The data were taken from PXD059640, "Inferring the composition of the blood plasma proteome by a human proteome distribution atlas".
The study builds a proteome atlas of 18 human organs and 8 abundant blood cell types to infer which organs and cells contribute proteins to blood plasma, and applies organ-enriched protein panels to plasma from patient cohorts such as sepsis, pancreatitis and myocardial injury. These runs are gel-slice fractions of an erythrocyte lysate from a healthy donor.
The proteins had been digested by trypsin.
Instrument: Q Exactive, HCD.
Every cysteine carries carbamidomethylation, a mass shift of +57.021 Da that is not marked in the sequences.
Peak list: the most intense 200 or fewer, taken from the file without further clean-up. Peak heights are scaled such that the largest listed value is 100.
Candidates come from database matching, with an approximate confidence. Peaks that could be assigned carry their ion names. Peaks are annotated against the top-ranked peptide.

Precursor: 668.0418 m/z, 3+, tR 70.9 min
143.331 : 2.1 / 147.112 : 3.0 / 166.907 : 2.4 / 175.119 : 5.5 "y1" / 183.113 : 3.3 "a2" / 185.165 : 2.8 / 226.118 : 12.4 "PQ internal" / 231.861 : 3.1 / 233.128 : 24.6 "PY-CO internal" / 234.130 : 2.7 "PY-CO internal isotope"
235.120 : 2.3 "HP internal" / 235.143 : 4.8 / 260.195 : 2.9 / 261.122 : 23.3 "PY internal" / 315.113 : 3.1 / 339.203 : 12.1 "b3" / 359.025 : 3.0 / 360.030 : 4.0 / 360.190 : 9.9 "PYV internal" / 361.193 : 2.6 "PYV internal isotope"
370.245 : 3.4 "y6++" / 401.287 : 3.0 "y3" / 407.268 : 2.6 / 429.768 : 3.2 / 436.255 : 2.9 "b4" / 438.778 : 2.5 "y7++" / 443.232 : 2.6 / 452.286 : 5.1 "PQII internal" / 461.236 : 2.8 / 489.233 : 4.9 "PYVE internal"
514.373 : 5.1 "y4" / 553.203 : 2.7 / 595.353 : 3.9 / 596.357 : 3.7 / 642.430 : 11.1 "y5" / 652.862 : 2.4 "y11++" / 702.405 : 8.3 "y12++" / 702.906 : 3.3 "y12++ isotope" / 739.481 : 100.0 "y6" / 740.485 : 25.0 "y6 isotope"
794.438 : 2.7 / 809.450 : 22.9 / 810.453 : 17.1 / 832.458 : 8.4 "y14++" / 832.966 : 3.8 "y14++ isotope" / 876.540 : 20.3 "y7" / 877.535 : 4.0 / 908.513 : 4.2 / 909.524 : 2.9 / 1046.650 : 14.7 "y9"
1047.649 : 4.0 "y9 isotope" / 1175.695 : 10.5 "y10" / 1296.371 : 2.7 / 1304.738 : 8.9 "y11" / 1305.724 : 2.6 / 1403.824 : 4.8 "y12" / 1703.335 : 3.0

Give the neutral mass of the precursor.
Evaluating 3 × (m/z − 1.00728) gives 2001.104 Da.

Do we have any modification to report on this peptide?
Yes. Modification entry: cyclisation to pyroglutamate on the N-terminus.

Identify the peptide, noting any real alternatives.
(-17.03)-QVKPYVEEGLHPQIIIR
P(correct): 99%

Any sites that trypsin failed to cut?
Zero missed sites.

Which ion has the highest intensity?
m/z 739.481: y6, the last 6 residues (PQIIIR), charge 1+.

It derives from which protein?
T-complex protein 1 subunit eta (CCT7, Q99832), residues 107 to 123.

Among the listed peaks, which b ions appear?
b3 and b4.